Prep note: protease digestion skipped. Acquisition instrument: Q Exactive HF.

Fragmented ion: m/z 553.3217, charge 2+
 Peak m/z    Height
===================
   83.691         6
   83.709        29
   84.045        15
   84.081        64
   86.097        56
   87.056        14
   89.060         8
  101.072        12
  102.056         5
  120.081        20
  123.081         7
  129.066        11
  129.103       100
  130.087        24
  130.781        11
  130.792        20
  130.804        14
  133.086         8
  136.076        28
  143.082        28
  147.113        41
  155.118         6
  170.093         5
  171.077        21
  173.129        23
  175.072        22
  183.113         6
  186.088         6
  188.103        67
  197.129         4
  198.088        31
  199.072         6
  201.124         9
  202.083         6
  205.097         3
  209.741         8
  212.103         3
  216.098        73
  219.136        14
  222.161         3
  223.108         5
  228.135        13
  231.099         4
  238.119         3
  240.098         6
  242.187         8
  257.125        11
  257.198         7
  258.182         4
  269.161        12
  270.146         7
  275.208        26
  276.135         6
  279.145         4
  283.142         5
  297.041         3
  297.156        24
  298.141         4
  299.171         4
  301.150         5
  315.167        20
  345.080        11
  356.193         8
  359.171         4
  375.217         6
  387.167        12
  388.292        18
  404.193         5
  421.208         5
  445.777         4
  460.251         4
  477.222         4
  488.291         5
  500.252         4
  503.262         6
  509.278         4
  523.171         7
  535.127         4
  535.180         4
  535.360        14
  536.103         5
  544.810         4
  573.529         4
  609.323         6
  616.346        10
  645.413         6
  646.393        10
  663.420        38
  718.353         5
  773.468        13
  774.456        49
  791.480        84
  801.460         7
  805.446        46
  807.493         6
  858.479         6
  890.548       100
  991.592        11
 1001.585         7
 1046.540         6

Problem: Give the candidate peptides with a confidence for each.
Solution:
1. NTVQQFLKK	99%

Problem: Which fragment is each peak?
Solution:
147.11 y1
275.21 y2
388.29 y3
535.36 y4
663.42 y5
791.48 y6
890.55 y7
445.78 y7++
991.59 y8
216.10 b2
315.17 b3
718.35 b6
129.10 y1-H2O
130.09 y1-NH3
257.20 y2-H2O
258.18 y2-NH3
646.39 y5-NH3
774.46 y6-NH3
198.09 b2-H2O
199.07 b2-NH3
297.16 b3-H2O
298.14 b3-NH3
87.06 a1
188.10 a2
544.81 parent-NH3++
173.13 internal TV-CO
183.11 internal TV-H2O
201.12 internal TV
228.14 internal VQ
242.19 internal LK
257.13 internal QQ
276.14 internal QF
356.19 internal VQQ
404.19 internal QQF
503.26 internal VQQF
84.05 imm. Q-NH3
84.08 imm. K-NH3
86.10 imm. L/I
101.07 imm. Q
120.08 imm. F

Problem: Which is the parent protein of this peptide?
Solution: Protein FAM50B (FAM50B, Q9Y247), residues 207 to 215.

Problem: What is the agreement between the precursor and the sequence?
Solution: From the calculated m/z, 553.3218, an error of -0.3 ppm follows.